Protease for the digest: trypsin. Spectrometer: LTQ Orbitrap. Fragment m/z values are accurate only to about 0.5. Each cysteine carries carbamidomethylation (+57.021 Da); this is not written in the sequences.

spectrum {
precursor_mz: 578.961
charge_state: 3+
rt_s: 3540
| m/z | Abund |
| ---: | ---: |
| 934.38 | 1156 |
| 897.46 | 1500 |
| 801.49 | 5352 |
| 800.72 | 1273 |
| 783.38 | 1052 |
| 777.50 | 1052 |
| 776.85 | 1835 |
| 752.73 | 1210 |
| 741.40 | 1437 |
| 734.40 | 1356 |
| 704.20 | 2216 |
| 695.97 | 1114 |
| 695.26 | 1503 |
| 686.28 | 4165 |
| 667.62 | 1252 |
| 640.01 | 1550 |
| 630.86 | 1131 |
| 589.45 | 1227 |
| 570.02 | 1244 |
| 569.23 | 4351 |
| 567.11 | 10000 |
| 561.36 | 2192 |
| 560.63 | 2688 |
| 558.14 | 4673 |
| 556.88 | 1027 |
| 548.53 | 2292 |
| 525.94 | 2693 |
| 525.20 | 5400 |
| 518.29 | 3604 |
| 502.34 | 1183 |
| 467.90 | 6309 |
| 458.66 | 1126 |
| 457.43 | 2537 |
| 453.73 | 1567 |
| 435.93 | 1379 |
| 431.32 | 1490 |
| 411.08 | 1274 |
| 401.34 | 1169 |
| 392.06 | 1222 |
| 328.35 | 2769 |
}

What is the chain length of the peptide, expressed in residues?
Peptide length = 13 residues.

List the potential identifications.
  K[Label:13C(6)]EHFWSIDQTEFR[Label:13C(6)] (99%)

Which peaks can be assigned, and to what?
328.35 → y2
457.43 → y3
558.14 → y4
686.28 → y5
801.49 → y6
548.53 → b4
734.40 → b5
467.90 → b7²⁺
525.20 → b8²⁺
589.45 → b9²⁺
640.01 → b10²⁺
401.34 → b3 or y6²⁺

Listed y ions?
y2, y3, y4, y5 and y6.

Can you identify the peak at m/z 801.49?
The peak at m/z 801.49 is assigned to y6, which represents the last 6 residues (DQTEFR), charge 1+.

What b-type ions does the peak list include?
b4, b5, b7, b8, b9 and b10.